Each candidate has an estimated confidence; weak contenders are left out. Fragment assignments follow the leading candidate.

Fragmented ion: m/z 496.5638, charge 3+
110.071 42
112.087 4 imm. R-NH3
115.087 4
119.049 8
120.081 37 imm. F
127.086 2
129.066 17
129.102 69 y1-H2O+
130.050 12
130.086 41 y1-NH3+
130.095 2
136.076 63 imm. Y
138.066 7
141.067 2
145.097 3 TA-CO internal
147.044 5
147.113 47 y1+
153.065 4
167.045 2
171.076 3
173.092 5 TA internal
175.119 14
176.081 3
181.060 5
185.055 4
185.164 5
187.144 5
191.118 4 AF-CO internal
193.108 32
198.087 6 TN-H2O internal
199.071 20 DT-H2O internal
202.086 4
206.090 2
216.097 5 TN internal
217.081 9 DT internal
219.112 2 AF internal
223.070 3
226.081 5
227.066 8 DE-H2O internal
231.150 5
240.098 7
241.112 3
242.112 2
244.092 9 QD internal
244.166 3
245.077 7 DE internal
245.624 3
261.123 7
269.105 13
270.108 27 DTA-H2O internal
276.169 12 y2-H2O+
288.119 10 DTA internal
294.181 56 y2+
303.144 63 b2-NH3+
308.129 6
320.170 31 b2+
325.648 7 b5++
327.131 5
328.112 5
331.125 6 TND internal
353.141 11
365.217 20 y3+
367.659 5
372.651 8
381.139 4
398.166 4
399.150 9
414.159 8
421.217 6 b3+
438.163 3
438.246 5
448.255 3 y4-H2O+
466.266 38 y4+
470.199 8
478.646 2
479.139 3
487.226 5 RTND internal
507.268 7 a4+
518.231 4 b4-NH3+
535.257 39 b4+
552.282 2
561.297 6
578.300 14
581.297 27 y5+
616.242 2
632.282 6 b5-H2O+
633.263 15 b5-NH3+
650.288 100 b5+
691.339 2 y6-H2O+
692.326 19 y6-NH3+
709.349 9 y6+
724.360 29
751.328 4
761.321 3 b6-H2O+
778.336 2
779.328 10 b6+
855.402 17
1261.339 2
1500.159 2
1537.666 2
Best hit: YRTNDEQDTAFK
Conf.: 0.99
Molecular formula: C63H94N18O24; Error: +0.5 ppm; Backbone bonds with an ion: 10 of 11; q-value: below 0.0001; Precursor neutral mass: 1486.670 Da; Residues the ladder does not order: Y1-R2

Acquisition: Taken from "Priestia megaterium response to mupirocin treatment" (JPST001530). Sample from Priestia megaterium NBRC 15308 = ATCC 14581. Proteomic analysis of Priestia megaterium cells on a Q Exactive mass spectrometer. Sample details: strain: NBRC 15308 (ATCC 14581). The peptides come from proteins digested with trypsin. For these measurements the instrument was Q Exactive.